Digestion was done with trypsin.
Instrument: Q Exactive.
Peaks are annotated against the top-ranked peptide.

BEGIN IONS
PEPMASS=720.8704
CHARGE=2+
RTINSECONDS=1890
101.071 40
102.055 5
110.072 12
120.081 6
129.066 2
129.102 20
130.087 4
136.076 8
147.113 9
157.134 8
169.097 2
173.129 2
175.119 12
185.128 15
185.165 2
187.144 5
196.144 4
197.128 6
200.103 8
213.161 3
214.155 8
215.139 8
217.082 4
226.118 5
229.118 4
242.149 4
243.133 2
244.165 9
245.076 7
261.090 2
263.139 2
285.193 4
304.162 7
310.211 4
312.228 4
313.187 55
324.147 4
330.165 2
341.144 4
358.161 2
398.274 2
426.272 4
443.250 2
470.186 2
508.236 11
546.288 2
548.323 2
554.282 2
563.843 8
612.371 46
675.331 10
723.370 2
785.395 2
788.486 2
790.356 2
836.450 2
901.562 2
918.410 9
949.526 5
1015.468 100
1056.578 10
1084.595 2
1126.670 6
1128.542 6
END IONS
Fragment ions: y1 at 175.119; y2 at 304.162; y4 at 546.288; y5 at 675.331; y6 at 790.356; y8 at 918.410; y9 at 1015.468; y9^2 at 508.236; y10 at 1128.542; b2 at 185.128; b3 at 313.187; b4 at 426.272; a2 at 157.134; a3 at 285.193; a4 at 398.274; internal-GA at 129.066; internal-AQ at 200.103; internal-QL-CO at 214.155; internal-EL-CO at 215.139; internal-DE-CO at 217.082; internal-PGA at 226.118; internal-QL at 242.149; internal-EL at 243.133; internal-DE at 245.076; internal-PGAD at 341.144; internal-DEL at 358.161; internal-PGADE at 470.186; immonium Q at 101.071; immonium E at 102.055
Leading candidate: LAQLPGADELEER (99%)
Backbone bonds with an ion: 9 of 12 | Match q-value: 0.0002 | Measured neutral mass: 1439.726 Da